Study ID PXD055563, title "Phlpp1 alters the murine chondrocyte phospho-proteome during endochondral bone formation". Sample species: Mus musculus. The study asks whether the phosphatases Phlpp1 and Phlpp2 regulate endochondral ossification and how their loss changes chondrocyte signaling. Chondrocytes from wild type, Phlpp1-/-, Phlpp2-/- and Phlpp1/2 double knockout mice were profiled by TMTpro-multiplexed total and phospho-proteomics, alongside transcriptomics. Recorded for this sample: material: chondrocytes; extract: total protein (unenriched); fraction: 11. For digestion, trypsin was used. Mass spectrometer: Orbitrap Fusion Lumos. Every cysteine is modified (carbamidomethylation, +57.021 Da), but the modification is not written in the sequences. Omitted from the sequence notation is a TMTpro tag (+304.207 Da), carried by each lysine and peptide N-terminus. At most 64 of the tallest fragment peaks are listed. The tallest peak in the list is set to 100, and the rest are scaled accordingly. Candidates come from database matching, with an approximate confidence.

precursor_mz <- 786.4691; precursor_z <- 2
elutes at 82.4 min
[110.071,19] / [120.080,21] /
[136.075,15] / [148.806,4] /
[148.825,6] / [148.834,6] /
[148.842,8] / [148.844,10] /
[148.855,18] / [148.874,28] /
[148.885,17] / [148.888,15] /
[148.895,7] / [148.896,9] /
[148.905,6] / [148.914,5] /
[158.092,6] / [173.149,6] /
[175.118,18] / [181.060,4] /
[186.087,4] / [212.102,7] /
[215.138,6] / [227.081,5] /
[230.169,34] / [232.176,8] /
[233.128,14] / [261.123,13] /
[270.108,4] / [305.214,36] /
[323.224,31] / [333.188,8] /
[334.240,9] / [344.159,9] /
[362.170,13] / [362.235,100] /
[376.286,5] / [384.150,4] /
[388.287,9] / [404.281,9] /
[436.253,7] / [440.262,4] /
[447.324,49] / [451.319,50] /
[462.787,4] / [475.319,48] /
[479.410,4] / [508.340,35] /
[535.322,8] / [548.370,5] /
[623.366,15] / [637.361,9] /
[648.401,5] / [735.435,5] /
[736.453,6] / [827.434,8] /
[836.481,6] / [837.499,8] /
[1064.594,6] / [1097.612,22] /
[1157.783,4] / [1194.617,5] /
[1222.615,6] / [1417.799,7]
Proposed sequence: GIPYTLN[Deamidated]GK
ID confidence: 99%
Mods: deamidation on N7; Calculated monoisotopic mass: 1570.9216 Da; Intensity explained: 53%; Bonds covered: 7 of 8; Observed mass: 1570.924 Da; Order not fixed by the main ion series: P3-Y4
Fragment annotation: 136.075 = immonium Y, 215.138 = internal-TL, 233.128 = internal-PY-CO, 261.123 = internal-PY, 305.214 = whole tag, 334.240 = a1, 344.159 = internal-PYT-H2O, 362.170 = internal-PYT, 362.235 = b1, 447.324 = a2, 451.319 = y1, 475.319 = b2, 508.340 = y2, 623.366 = y3, 735.435 = b4, 736.453 = y4, 836.481 = b5, 837.499 = y5, 1064.594 = b7, 1097.612 = y7